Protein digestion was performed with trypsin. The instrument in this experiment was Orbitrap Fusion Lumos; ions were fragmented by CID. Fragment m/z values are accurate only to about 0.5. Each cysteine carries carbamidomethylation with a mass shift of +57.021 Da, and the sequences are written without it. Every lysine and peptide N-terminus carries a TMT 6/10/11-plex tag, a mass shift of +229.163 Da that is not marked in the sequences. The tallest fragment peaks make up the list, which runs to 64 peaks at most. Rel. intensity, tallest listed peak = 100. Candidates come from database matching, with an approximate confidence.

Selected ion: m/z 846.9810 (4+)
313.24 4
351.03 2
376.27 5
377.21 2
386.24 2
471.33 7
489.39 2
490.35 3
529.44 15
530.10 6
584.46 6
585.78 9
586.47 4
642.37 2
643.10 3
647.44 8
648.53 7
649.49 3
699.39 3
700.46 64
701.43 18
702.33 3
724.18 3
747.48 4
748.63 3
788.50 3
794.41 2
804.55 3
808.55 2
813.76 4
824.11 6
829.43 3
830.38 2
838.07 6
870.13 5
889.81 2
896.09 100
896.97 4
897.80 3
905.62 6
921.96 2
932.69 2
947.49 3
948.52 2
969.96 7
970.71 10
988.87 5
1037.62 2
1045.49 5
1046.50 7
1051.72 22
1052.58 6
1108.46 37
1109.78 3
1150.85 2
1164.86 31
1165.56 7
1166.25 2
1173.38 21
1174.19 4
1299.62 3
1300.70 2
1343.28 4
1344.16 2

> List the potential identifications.
HIQDAPEEFISELAEYLIKPLNK
Confidence: firm

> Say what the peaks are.
y1 = 376.27 | y2 = 490.35 | y4 = 700.46 | y5^2 = 529.44 | y6^2 = 585.78 | y13^2 = 988.87 | b5 = 794.41 | b13^2 = 870.13 | b14^2 = 905.62 | b15^2 = 969.96 | b16^2 = 1051.72 | b17^2 = 1108.46 | b18^2 = 1164.86 | b19^2 = 1343.28 | b19^3 = 896.09 | y4 13C = 701.43

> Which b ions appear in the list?
b5, b13, b14, b15, b16, b17, b18 and b19.

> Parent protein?
E3 UFM1-protein ligase 1 (UFL1, O94874), residues 489 to 511.